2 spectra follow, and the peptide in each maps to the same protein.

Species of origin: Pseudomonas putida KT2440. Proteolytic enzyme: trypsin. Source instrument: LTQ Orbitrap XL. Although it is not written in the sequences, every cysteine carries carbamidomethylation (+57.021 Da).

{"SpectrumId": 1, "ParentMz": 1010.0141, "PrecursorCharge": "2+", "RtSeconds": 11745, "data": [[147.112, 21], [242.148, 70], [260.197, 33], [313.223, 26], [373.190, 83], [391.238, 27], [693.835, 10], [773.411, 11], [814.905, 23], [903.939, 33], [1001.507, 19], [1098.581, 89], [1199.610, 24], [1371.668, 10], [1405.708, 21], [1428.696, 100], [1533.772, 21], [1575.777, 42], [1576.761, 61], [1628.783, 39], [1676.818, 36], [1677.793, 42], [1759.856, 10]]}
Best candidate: VLCLQEDSADRVIEMLK
Est. probability: 0.99
Matched peaks: {"y1": 147.112, "y2": 260.197, "b3": 373.190, "y3": 391.238, "b12++": 693.835, "b14++": 814.905, "y15++": 903.939, "parent-NH3++": 1001.507, "y12": 1405.708, "y13": 1533.772, "b14": 1628.783, "b15": 1759.856}

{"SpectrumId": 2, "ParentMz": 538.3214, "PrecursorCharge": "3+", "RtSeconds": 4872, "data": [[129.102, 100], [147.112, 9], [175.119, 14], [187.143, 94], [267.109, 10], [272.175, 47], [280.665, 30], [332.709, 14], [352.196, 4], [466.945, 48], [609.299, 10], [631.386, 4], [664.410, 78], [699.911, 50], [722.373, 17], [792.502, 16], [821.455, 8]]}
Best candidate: TLHEQLVKPLHGLK
Est. probability: 0.98
Matched peaks: {"y1-H2O": 129.102, "y1": 147.112, "a2": 187.143, "internal HE": 267.109, "y6++": 332.709, "b3": 352.196, "y12+++": 466.945, "b5": 609.299, "y11++": 631.386, "y6": 664.410, "y12++": 699.911, "b6": 722.373, "y7": 792.502, "b7": 821.455}

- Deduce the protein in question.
  Bifunctional protein PutA (putA, Q88D80).

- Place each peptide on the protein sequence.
  VLCLQEDSADRVIEMLK (920-936), TLHEQLVKPLHGLK (1129-1142).

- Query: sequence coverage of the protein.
  31 out of 1317 residues (2%).